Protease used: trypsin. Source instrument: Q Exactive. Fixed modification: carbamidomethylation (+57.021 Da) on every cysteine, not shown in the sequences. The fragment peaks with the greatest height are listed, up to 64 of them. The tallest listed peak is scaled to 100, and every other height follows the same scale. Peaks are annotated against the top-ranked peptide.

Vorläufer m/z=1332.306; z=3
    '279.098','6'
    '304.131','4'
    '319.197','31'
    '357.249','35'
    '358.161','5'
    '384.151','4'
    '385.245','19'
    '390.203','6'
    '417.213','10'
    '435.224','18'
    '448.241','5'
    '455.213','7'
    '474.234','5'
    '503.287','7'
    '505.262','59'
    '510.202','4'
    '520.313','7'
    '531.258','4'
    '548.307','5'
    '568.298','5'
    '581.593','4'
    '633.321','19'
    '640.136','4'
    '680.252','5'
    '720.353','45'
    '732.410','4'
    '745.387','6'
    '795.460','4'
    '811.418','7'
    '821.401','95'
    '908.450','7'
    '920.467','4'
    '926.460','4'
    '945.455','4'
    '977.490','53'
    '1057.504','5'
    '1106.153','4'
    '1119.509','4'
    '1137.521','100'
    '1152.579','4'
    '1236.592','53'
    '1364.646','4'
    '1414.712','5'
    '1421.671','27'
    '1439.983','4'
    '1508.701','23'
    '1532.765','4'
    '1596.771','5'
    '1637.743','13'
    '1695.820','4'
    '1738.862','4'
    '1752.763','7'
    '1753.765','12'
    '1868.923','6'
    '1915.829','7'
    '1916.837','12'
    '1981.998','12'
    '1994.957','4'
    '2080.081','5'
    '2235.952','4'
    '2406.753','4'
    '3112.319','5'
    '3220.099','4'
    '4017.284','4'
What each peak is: 319.197: y3 +TAK; 448.241: y4 +E; 505.262: y5 +G; 633.321: y6 +Q; 720.353: y7 +S; 821.401: y8 +T; 920.467: y9 +V; 977.490: y10 +G; 1137.521: y11 +C; 1236.592: y12 +V; 1364.646: y13 +Q; 1421.671: y14 +G; 1508.701: y15 +S; 1637.743: y16 +E; 1752.763: y17 +D; 1915.829: y18 +Y; 385.245: b4; 548.307: b5 +Y; 926.460: b9; 1057.504: b10 +M; 1738.862: b16; 2080.081: b19 +EIV; 1119.509: y11-H2O; 745.387: b8-H2O; 908.450: b9-H2O; 1152.579: b11-H2O; 357.249: a4; 520.313: a5; 279.098: internal YD; 358.161: internal IDE; 435.224: internal SAIY; 455.213: internal PIDE; 568.298: internal PIDEI; 1753.765: y17 13C; 1916.837: y18 13C
Candidate: LSAIYGGTYMLDKPIDEIVYDESGQVCGVTSQGETAK
How sure: secure, 99%
Alternatives: none
Mods: only the fixed ones
Backbone bonds with an ion: 21 of 36
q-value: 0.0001
Stretches of unproven order: L1-I4, G6-Y9, L11-D16, E17-V19, T35-K37